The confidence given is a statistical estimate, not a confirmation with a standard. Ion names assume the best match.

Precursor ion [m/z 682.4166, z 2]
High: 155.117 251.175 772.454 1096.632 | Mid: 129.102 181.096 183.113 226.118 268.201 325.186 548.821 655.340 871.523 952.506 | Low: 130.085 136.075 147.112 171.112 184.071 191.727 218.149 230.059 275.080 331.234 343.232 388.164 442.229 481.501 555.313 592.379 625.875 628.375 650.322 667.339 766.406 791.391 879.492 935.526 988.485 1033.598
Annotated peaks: 147.11 [y(1) +K], 218.15 [y(2) +A], 331.23 [y(3) +I], 772.45 [y(8)], 871.52 [y(9) +V], 1096.63 [y(11) +PQ], 548.82 [y(11)(2+)], 268.20 [b(2) +(+26)-IK], 592.38 [b(5) +PQV], 1033.60 [b(10)], 129.10 [y(1)-H2O], 130.09 [y(1)-NH3], 251.18 [b(2)-NH3], 171.11 [int AV], 226.12 [int PQ], 325.19 [int PQV], 442.23 [int PSSAV], 555.31 [int PSSAVI]
Peptide: (+26)-IKPQVPSSAVIAK [35%]
Neutral mass: 1362.819 Da

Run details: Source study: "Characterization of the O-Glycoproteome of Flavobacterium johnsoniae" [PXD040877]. Organism(s): Flavobacterium johnsoniae UW101. The sample: strain: UW101; extract: SDS-PAGE gel bands, trypsin digest. Proteolysis: trypsin. For these measurements the instrument was Orbitrap Fusion Lumos.